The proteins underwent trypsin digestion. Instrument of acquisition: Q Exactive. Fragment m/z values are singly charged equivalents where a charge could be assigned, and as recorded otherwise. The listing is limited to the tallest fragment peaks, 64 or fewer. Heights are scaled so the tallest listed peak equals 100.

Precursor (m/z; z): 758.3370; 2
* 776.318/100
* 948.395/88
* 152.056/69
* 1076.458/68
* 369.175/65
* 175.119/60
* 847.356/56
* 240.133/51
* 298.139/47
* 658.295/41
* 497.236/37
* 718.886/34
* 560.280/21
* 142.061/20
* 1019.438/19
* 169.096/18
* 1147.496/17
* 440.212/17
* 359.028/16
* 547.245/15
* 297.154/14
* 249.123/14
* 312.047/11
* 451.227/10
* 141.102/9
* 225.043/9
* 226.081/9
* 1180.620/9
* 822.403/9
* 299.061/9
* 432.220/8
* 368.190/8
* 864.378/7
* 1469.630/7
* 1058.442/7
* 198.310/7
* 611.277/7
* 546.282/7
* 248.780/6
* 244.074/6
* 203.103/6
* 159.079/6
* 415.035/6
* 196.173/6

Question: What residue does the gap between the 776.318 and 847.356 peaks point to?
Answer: The step is 71.038; alanine (A) has residue mass 71.037 and matches it.

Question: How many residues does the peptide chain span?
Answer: Length: 17 residues.

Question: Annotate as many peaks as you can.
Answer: y1 = 175.119; y4 = 432.220; y5 = 547.245; y8 = 776.318; y9 = 847.356; y10 = 948.395; y11 = 1019.438; y12 = 1076.458; y13 = 1147.496; y15(2+) = 658.295; b3 = 298.139; b4 = 369.175; b5 = 440.212; b6 = 497.236; y12-H2O = 1058.442; internal AP-CO = 141.102; internal AP = 169.096; internal APA = 240.133; internal PAAG = 297.154; internal PAAGA = 368.190

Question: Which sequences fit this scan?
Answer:
1. [Acetyl]-SAPAAGATAGGDDAADR (99%)

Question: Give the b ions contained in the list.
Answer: b3, b4, b5 and b6.

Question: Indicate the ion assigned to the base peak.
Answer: Peak at m/z 776.318, assigned y8: the last 8 residues (GGDDAADR), charge 1+.

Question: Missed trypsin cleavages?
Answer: No missed cleavages.